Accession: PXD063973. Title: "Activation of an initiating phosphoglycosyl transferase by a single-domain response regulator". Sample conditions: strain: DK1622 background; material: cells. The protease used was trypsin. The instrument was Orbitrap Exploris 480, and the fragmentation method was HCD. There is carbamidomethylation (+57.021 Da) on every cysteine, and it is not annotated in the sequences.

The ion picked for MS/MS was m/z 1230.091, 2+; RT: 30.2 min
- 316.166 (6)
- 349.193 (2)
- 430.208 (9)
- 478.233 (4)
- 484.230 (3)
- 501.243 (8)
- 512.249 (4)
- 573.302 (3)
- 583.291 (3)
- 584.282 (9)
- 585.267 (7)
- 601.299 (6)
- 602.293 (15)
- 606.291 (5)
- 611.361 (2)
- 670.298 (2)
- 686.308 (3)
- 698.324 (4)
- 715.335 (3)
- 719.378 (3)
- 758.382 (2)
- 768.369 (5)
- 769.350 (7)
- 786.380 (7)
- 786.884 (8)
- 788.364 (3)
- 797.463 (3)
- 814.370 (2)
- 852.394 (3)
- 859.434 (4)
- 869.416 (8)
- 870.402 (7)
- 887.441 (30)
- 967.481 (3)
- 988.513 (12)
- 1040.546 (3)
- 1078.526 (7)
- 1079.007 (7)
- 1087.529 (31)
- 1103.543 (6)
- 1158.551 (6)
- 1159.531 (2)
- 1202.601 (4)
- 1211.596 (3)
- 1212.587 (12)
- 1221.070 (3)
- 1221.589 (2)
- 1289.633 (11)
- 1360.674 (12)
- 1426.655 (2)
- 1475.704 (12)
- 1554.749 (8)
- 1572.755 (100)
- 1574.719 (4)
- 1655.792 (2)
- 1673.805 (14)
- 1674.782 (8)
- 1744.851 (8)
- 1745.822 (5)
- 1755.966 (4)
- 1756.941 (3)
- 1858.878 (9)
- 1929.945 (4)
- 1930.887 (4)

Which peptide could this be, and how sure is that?
EGVPFANATPN[Deamidated]ASVDTPALQEMAK
Confidence: 99%

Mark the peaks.
316.166 [PFA internal], 349.193 [y3+], 430.208 [PFAN internal], 478.233 [y4+], 501.243 [PFANA internal], 512.249 [b5-H2O+], 573.302 [a6+], 583.291 [b6-H2O+], 601.299 [b6+], 602.293 [PFANAT internal], 606.291 [y5+], 698.324 [b7-NH3+], 715.335 [b7+], 719.378 [y6+], 758.382 [a8+], 768.369 [b8-H2O+], 769.350 [b8-NH3+], 786.380 [b8+], 786.884 [y15++], 859.434 [a9+], 869.416 [b9-H2O+], 870.402 [b9-NH3+], 887.441 [b9+], 988.513 [y9+], 1078.526 [y21-H2O++], 1079.007 [y21-NH3++], 1087.529 [y21++], 1103.543 [y10+], 1202.601 [y11+], 1221.070 [parent-H2O++], 1221.589 [parent-NH3++], 1289.633 [y12+], 1360.674 [y13+], 1475.704 [y14+], 1554.749 [y15-H2O+], 1572.755 [y15+], 1655.792 [y16-H2O+], 1673.805 [y16+], 1744.851 [y17+], 1858.878 [y18+], 1929.945 [y19+]